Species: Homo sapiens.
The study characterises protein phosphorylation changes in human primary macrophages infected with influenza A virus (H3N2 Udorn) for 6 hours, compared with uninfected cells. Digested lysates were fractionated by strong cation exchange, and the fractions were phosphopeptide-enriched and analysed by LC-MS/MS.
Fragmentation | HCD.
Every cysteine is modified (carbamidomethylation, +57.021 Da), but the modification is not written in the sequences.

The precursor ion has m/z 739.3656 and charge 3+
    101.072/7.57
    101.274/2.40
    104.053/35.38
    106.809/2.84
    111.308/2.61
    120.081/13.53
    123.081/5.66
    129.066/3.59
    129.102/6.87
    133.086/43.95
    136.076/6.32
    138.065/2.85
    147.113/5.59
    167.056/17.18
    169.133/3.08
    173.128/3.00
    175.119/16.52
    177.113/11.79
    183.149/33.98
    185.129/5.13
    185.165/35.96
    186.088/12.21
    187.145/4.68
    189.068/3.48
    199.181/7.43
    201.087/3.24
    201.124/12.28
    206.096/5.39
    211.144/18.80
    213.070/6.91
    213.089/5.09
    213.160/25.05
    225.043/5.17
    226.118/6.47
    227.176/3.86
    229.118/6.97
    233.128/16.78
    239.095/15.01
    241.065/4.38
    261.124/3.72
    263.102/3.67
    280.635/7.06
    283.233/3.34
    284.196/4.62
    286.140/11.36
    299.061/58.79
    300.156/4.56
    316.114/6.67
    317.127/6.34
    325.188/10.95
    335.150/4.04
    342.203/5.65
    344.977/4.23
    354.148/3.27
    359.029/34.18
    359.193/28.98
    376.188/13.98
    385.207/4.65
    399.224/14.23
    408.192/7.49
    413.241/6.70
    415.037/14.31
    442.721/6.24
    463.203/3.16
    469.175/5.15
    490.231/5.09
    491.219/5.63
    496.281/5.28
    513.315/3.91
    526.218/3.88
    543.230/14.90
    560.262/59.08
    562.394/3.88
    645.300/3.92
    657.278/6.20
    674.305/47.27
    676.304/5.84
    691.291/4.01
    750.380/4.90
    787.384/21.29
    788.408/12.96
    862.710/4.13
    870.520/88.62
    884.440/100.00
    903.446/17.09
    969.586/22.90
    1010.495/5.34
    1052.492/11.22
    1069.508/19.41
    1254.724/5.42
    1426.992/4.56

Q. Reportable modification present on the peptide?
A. No, none to report.

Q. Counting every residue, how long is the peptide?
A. The peptide is 19 residues long.

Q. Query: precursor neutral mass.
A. Using (m/z − 1.00728) × 3, the mass is 2215.075 Da.

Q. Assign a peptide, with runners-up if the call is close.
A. VLAEDFLDIMGQPINPQCR 99%

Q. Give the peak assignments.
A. y1 (175.119), y2 (335.150), y3 (463.203), y4 (560.262), y4^2 (280.635), y5 (674.305), y6 (787.384), y7 (884.440), y7^2 (442.721), y9 (1069.508), b2 (213.160), b3 (284.196), b4 (413.241), b7 (788.408), b8 (903.446), y4-NH3 (543.230), y5-NH3 (657.278), y9-NH3 (1052.492), a2 (185.165), internal-AED (316.114), internal-MGQ (317.127), internal-PIN (325.188), internal-LDI (342.203), internal-DFL (376.188), imm Q (101.072), imm M (104.053), imm F (120.081)

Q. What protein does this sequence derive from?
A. V-type proton ATPase subunit B, brain isoform (ATP6V1B2, P21281), residues 145 to 163.

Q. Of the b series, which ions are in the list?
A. b2, b3, b4, b7 and b8.

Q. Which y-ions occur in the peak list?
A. y1, y2, y3, y4, y5, y6, y7 and y9.

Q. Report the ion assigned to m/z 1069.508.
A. m/z 1069.508: y9, the last 9 residues (GQPINPQCR), charge 1+.